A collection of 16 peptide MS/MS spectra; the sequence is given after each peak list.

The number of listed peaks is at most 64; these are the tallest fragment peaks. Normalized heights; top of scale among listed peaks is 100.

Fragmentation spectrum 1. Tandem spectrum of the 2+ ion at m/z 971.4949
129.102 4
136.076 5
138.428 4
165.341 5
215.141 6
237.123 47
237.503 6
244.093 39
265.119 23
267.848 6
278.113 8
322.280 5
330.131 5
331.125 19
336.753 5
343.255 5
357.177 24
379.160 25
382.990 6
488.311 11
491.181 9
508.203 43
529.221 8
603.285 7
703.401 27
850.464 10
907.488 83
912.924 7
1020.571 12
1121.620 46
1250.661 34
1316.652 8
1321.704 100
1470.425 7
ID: TYNEIAETLGFSQDILK
Confidence in the match: secure
Other candidates: none
Labelled peaks: 488.311 -> y4 | 703.401 -> y6 | 850.464 -> y7 | 907.488 -> y8 | 1020.571 -> y9 | 1121.620 -> y10 | 1250.661 -> y11 | 1321.704 -> y12 | 265.119 -> b2 | 379.160 -> b3 | 508.203 -> b4 | 129.102 -> y1-H2O | 491.181 -> b4-NH3 | 237.123 -> a2 | 215.141 -> internal TL | 244.093 -> internal NE | 278.113 -> internal YN | 331.125 -> internal SQD | 357.177 -> internal NEI | 136.076 -> Imm-Y

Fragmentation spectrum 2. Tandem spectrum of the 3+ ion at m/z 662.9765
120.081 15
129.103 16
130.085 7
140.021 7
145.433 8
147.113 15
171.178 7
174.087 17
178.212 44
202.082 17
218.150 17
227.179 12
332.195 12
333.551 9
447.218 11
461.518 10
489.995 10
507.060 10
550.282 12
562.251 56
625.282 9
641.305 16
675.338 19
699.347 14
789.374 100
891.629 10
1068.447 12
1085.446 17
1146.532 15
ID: NSNQFHLDEINIDDNAK
Confidence in the match: secure
Other candidates: none
Labelled peaks: 147.113 -> y1 | 218.150 -> y2 | 332.195 -> y3 | 447.218 -> y4 | 562.251 -> y5 | 675.338 -> y6 | 789.374 -> y7 | 1146.532 -> y10 | 202.082 -> b2 | 1085.446 -> b9 | 129.103 -> y1-H2O | 130.085 -> y1-NH3 | 1068.447 -> b9-NH3 | 174.087 -> a2 | 120.081 -> Imm-F

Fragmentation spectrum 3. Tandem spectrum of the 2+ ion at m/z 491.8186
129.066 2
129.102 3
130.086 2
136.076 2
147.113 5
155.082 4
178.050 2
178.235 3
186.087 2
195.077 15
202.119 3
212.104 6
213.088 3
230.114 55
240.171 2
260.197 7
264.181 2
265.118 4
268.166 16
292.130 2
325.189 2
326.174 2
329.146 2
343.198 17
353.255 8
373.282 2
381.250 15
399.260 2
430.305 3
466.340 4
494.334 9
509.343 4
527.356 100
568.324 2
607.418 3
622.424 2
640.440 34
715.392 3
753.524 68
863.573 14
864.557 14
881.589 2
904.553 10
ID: TQLLPGLLK
Confidence in the match: secure
Other candidates: none
Labelled peaks: 147.113 -> y1 | 260.197 -> y2 | 373.282 -> y3 | 430.305 -> y4 | 527.356 -> y5 | 264.181 -> y5(2+) | 640.440 -> y6 | 753.524 -> y7 | 881.589 -> y8 | 230.114 -> b2 | 343.198 -> b3 | 129.102 -> y1-H2O | 130.086 -> y1-NH3 | 864.557 -> y8-NH3 | 212.104 -> b2-H2O | 213.088 -> b2-NH3 | 325.189 -> b3-H2O | 326.174 -> b3-NH3 | 202.119 -> a2 | 155.082 -> internal PG | 268.166 -> internal LPG | 381.250 -> internal LLPG

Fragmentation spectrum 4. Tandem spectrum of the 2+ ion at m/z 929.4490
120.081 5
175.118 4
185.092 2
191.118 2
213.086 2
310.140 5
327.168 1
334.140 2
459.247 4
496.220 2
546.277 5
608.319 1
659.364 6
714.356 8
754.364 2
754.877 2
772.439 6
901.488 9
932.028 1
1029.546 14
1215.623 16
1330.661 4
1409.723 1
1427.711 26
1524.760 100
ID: FADPPDWQEILSHFR
Confidence in the match: secure
Other candidates: none
Labelled peaks: 175.118 -> y1 | 459.247 -> y3 | 546.277 -> y4 | 659.364 -> y5 | 772.439 -> y6 | 901.488 -> y7 | 1029.546 -> y8 | 1215.623 -> y9 | 608.319 -> y9(2+) | 1330.661 -> y10 | 1427.711 -> y11 | 714.356 -> y11(2+) | 1524.760 -> y12 | 334.140 -> b3 | 754.364 -> y12-NH3(2+) | 191.118 -> a2 | 185.092 -> internal DP-CO | 213.086 -> internal DP | 310.140 -> internal DPP | 496.220 -> internal PPDW | 120.081 -> Imm-F

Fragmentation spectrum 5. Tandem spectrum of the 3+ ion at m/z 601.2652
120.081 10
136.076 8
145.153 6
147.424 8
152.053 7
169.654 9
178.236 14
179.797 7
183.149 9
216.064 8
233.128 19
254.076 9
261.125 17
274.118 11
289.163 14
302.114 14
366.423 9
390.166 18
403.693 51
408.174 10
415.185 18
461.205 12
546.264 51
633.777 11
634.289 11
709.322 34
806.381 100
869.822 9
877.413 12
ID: DWSFPYEAPYGAEGGR
Confidence in the match: probable
Other candidates: none
Labelled peaks: 289.163 -> y3 | 546.264 -> y6 | 709.322 -> y7 | 806.381 -> y8 | 403.693 -> y8(2+) | 877.413 -> y9 | 302.114 -> b2 | 274.118 -> a2 | 233.128 -> internal PY-CO | 261.125 -> internal PY | 390.166 -> internal PYE | 461.205 -> internal PYEA | 120.081 -> Imm-F | 136.076 -> Imm-Y

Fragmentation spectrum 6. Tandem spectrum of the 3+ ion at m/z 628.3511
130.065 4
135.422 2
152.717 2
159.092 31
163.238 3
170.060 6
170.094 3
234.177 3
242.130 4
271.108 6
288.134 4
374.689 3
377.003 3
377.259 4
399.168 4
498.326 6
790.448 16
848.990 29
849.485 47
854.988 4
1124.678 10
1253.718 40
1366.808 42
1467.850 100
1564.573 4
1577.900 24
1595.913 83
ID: WTQTLEEIELRVPLR
Confidence in the match: secure
Other candidates: none
Labelled peaks: 377.259 -> y6(2+) | 498.326 -> y8(2+) | 1124.678 -> y9 | 1253.718 -> y10 | 1366.808 -> y11 | 1467.850 -> y12 | 1595.913 -> y13 | 848.990 -> y14(2+) | 288.134 -> b2 | 1577.900 -> y13-H2O | 399.168 -> b3-NH3 | 159.092 -> Imm-W | 849.485 -> y14(2+) M+1

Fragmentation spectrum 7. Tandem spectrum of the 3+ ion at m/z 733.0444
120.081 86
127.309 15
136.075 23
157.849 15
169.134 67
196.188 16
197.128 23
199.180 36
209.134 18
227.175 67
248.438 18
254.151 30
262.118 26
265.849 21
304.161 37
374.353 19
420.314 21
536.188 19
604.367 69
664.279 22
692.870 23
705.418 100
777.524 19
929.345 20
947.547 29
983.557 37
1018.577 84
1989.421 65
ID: LLFNPGEM[Oxidation]NFAEITGTTVVK
Confidence in the match: probable
Other candidates: none
Labelled peaks: 604.367 -> y6 | 705.418 -> y7 | 947.547 -> y9 | 1018.577 -> y10 | 227.175 -> b2 | 199.180 -> a2 | 262.118 -> internal FN | 120.081 -> Imm-F

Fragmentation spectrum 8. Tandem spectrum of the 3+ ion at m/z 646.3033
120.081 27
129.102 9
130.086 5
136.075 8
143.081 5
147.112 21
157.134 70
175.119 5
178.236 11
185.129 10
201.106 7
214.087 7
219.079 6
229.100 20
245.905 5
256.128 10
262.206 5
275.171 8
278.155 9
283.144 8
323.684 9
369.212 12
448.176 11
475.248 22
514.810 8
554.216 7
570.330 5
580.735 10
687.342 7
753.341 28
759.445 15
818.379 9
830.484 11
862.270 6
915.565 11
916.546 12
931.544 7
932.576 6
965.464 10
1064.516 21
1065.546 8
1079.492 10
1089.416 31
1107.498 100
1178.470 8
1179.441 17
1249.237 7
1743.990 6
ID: FM[Oxidation]DHPM[Oxidation]SQTALPSALMK
Confidence in the match: probable
Other candidates: none
Labelled peaks: 147.112 -> y1 | 278.155 -> y2 | 323.684 -> y6(2+) | 759.445 -> y7 | 830.484 -> y8 | 931.544 -> y9 | 554.216 -> b9(2+) | 1178.470 -> b10 | 129.102 -> y1-H2O | 130.086 -> y1-NH3 | 687.342 -> y13-NH3(2+) | 1089.416 -> b9-H2O | 580.735 -> b10-H2O(2+) | 256.128 -> internal PSA | 369.212 -> internal ALPS | 120.081 -> Imm-F

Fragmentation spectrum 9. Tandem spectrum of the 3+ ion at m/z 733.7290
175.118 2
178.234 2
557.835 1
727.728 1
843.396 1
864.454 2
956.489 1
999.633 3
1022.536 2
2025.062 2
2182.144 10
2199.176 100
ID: RVSENQEIEDRLESLILR
Confidence in the match: probable
Other candidates: none
Labelled peaks: 175.118 -> y1 | 999.633 -> y8 | 557.835 -> y9(2+) | 864.454 -> y14(2+) | 843.396 -> b7 | 956.489 -> b8 | 2025.062 -> b17 | 727.728 -> p-H2O(3+) | 2199.176 -> p

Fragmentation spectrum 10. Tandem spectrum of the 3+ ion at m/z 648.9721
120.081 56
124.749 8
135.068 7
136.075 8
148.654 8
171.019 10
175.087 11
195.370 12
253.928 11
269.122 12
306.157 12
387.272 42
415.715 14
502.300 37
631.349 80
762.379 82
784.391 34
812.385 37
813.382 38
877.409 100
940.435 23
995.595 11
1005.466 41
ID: FWNHGGLQQDMEDVLR
Confidence in the match: probable
Other candidates: none
Labelled peaks: 387.272 -> y3 | 502.300 -> y4 | 631.349 -> y5 | 762.379 -> y6 | 877.409 -> y7 | 1005.466 -> y8 | 812.385 -> b7 | 940.435 -> b8 | 306.157 -> a2 | 784.391 -> a7 | 120.081 -> Imm-F | 813.382 -> b7 M+1

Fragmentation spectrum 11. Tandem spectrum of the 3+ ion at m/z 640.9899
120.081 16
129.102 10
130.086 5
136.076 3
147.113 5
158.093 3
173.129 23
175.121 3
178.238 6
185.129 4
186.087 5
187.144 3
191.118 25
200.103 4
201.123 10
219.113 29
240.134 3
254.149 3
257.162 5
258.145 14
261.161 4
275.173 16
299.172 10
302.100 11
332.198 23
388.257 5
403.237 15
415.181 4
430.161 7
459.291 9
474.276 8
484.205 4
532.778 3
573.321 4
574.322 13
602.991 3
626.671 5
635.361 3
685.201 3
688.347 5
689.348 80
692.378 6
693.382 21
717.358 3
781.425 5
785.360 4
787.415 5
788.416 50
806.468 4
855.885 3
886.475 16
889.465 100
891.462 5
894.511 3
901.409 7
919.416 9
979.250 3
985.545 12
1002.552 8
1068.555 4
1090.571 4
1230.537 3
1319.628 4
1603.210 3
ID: AFLAAQDDSITVDDAIQK
Confidence in the match: secure
Other candidates: none
Labelled peaks: 147.113 -> y1 | 275.173 -> y2 | 388.257 -> y3 | 459.291 -> y4 | 574.322 -> y5 | 689.348 -> y6 | 788.416 -> y7 | 889.465 -> y8 | 1002.552 -> y9 | 1319.628 -> y12 | 219.113 -> b2 | 332.198 -> b3 | 403.237 -> b4 | 474.276 -> b5 | 717.358 -> b7 | 919.416 -> b9 | 129.102 -> y1-H2O | 130.086 -> y1-NH3 | 257.162 -> y2-H2O | 258.145 -> y2-NH3 | 901.409 -> b9-H2O | 191.118 -> a2 | 173.129 -> internal SI-CO | 185.129 -> internal LA | 200.103 -> internal AQ | 201.123 -> internal SI | 261.161 -> internal FL | 302.100 -> internal DDA | 415.181 -> internal DDAI | 430.161 -> internal AQDD | 120.081 -> Imm-F

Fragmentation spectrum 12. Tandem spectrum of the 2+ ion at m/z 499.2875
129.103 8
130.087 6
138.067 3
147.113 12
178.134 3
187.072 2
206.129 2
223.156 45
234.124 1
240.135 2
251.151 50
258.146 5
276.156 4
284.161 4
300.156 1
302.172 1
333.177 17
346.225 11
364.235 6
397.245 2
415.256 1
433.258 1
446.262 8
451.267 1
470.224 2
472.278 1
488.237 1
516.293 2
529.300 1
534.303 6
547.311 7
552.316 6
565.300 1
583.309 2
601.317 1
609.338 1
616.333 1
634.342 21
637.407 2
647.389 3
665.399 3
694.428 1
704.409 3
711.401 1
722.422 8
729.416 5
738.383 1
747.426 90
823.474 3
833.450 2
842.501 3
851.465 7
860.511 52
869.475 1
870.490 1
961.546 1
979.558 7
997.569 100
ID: HLLSTLGEK
Confidence in the match: secure
Other candidates: none
Labelled peaks: 147.113 -> y1 | 276.156 -> y2 | 333.177 -> y3 | 446.262 -> y4 | 547.311 -> y5 | 634.342 -> y6 | 747.426 -> y7 | 860.511 -> y8 | 251.151 -> b2 | 364.235 -> b3 | 451.267 -> b4 | 552.316 -> b5 | 665.399 -> b6 | 722.422 -> b7 | 851.465 -> b8 | 129.103 -> y1-H2O | 130.087 -> y1-NH3 | 258.146 -> y2-H2O | 529.300 -> y5-H2O | 616.333 -> y6-H2O | 729.416 -> y7-H2O | 842.501 -> y8-H2O | 346.225 -> b3-H2O | 433.258 -> b4-H2O | 534.303 -> b5-H2O | 647.389 -> b6-H2O | 704.409 -> b7-H2O | 833.450 -> b8-H2O | 223.156 -> a2 | 637.407 -> a6 | 694.428 -> a7 | 823.474 -> a8 | 997.569 -> p | 187.072 -> internal GE | 284.161 -> internal LST-H2O | 300.156 -> internal LGE | 302.172 -> internal LST | 415.256 -> internal LLST

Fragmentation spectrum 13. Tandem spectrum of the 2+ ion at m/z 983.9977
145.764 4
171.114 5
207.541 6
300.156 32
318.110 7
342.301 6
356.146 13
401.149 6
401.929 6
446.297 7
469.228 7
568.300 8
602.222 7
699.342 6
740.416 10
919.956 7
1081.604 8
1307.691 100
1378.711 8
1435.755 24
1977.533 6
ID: LGEMTGAPEELVMYSLVK
Confidence in the match: probable
Other candidates: none
Labelled peaks: 446.297 -> y4 | 1081.604 -> y9 | 1307.691 -> y11 | 1378.711 -> y12 | 1435.755 -> y13 | 171.114 -> b2 | 300.156 -> b3 | 318.110 -> internal GEM | 356.146 -> internal PEE | 469.228 -> internal PEEL | 568.300 -> internal PEELV | 699.342 -> internal PEELVM

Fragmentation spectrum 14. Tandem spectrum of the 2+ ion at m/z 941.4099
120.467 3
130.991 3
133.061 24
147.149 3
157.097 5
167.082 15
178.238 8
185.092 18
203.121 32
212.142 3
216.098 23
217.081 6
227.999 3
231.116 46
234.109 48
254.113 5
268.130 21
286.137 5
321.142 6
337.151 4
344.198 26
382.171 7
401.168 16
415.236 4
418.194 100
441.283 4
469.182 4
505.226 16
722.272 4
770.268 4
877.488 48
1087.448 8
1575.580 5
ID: MVLANTENSGSGTDSPSTN
Confidence in the match: probable
Other candidates: none
Labelled peaks: 133.061 -> y1 | 234.109 -> y2 | 321.142 -> y3 | 418.194 -> y4 | 505.226 -> y5 | 231.116 -> b2 | 344.198 -> b3 | 415.236 -> b4 | 216.098 -> y2-H2O | 217.081 -> y2-NH3 | 401.168 -> y4-NH3 | 203.121 -> a2 | 157.097 -> internal SP-CO | 167.082 -> internal SP-H2O | 185.092 -> internal SP

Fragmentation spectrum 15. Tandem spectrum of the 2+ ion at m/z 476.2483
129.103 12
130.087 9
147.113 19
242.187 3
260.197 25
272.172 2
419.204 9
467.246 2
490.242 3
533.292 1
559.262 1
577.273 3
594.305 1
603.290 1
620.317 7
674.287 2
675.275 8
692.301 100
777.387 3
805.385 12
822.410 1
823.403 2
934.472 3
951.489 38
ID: RFDASDLK
Confidence in the match: secure
Other candidates: none
Labelled peaks: 147.113 -> y1 | 260.197 -> y2 | 533.292 -> y5 | 419.204 -> b3 | 490.242 -> b4 | 577.273 -> b5 | 692.301 -> b6 | 805.385 -> b7 | 129.103 -> y1-H2O | 130.087 -> y1-NH3 | 242.187 -> y2-H2O | 559.262 -> b5-H2O | 674.287 -> b6-H2O | 675.275 -> b6-NH3 | 777.387 -> a7 | 467.246 -> p-H2O(2+) | 951.489 -> p

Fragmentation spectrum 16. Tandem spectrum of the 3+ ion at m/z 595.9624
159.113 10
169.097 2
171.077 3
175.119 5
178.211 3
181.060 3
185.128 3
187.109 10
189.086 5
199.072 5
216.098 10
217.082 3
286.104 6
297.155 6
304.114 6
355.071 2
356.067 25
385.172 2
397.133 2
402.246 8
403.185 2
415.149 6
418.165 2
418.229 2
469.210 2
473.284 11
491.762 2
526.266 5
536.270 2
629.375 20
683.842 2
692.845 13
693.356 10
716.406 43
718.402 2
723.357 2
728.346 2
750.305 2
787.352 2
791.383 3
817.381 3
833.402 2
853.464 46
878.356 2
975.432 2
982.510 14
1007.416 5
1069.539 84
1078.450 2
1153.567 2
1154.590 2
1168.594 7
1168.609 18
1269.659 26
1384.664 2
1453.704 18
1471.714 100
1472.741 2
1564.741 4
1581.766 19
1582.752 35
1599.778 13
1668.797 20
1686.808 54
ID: VSQSDTVSEHSGVAGGIR
Confidence in the match: secure
Other candidates: none
Labelled peaks: 175.119 -> y1 | 402.246 -> y4 | 473.284 -> y5 | 629.375 -> y7 | 716.406 -> y8 | 853.464 -> y9 | 982.510 -> y10 | 491.762 -> y10(2+) | 1069.539 -> y11 | 1168.609 -> y12 | 1269.659 -> y13 | 692.845 -> y14(2+) | 1471.714 -> y15 | 1599.778 -> y16 | 1686.808 -> y17 | 187.109 -> b2 | 418.229 -> y9-H2O(2+) | 526.266 -> y11-H2O(2+) | 683.842 -> y14-H2O(2+) | 1453.704 -> y15-H2O | 1581.766 -> y16-H2O | 1582.752 -> y16-NH3 | 791.383 -> y16-H2O(2+) | 1668.797 -> y17-H2O | 169.097 -> b2-H2O | 297.155 -> b3-H2O | 385.172 -> b4-NH3 | 787.352 -> b8-NH3 | 159.113 -> a2 | 189.086 -> internal DT-CO | 199.072 -> internal DT-H2O | 216.098 -> internal SQ | 217.082 -> internal DT | 286.104 -> internal SDT-H2O | 304.114 -> internal SDT | 403.185 -> internal SDTV

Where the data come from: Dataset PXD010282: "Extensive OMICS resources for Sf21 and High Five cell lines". Species listed for the study: Spodoptera frugiperda and Trichoplusia ni. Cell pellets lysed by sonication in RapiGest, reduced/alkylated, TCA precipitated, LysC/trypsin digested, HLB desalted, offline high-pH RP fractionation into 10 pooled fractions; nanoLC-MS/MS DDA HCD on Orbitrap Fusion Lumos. Proteins were digested with trypsin. The software merged each recognised isotope cluster into one peak at charge 1.